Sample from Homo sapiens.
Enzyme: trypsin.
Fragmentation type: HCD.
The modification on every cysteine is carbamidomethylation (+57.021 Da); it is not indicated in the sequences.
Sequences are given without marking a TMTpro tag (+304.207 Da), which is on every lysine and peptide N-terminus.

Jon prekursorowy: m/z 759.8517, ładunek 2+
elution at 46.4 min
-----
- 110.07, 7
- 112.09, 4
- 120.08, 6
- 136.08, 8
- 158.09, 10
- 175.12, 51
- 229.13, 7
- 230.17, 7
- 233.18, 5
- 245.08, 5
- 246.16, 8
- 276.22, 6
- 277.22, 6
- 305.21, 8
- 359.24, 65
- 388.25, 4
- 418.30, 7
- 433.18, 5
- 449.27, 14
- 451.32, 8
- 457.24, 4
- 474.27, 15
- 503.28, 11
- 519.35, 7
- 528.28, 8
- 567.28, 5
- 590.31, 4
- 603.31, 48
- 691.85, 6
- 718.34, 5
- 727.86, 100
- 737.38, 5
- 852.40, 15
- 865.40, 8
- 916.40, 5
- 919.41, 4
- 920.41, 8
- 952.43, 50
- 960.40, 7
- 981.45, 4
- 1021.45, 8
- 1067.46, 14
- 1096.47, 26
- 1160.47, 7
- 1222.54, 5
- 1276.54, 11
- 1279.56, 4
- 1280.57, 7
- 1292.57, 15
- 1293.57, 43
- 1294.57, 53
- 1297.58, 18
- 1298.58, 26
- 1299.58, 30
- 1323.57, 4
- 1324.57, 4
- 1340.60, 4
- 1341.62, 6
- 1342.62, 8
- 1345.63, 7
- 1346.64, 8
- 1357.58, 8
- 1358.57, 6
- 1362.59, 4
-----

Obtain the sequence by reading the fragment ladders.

The neutral mass of the precursor (m/z 759.8517, 2+) is 1517.689 Da.

y ladder as read from the C-terminus, with water plus a proton (19.018) as the base:
y1 175.12: +156.10 = R
y2 246.16: +71.04 = A
y3 359.24: +113.08 = L/I
y4 474.27: +115.03 = D
y5 603.31: +129.04 = E
y6 718.34: +115.03 = D
y7 865.40: +147.06 = F
y8 952.43: +87.03 = S
y9 1067.46: +115.03 = D
From the last y ion to the intact peptide (MH+): 451.24 = M(+15.99) with the terminal +304.21

From the N-terminus, the b series, with one proton (1.007) as its origin:
b2 567.28: +566.27 = a gap (could be D + M(+15.99), or M + M, after taking off the terminal +304.21, in either order)
b(n) 916.40: +349.12 = a gap of unknown composition
b(n) 1160.47: +244.07 = a gap (could be D + E, or M(+15.99) + P, in either order)
Between the last b ion and the whole peptide (MH+ - H2O): 340.22 = a gap of unknown composition

The spectrum is assigned to M[Oxidation]DSFDEDLAR, calculated mass 1517.699 Da. The mass differences alone cannot distinguish L from I.

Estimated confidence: 0.90
Peak identities:
m/z 112.09: immonium R-NH3
m/z 120.08: immonium F
m/z 158.09: y1-NH3+
m/z 175.12: y1+
m/z 229.13: y2-NH3+
m/z 246.16: y2+
m/z 305.21: intact tag
m/z 359.24: y3+
m/z 457.24: y4-NH3+
m/z 474.27: y4+
m/z 503.28: b2-CH4SO+
m/z 567.28: b2+
m/z 590.31: b3-CH4SO+
m/z 603.31: y5+
m/z 718.34: y6+
m/z 727.86: precursor-CH4SO++
m/z 737.38: b4-CH4SO+
m/z 852.40: b5-CH4SO+
m/z 865.40: y7+
m/z 916.40: b5+
m/z 952.43: y8+
m/z 981.45: b6-CH4SO+
m/z 1067.46: y9+
m/z 1096.47: b7-CH4SO+
m/z 1160.47: b7+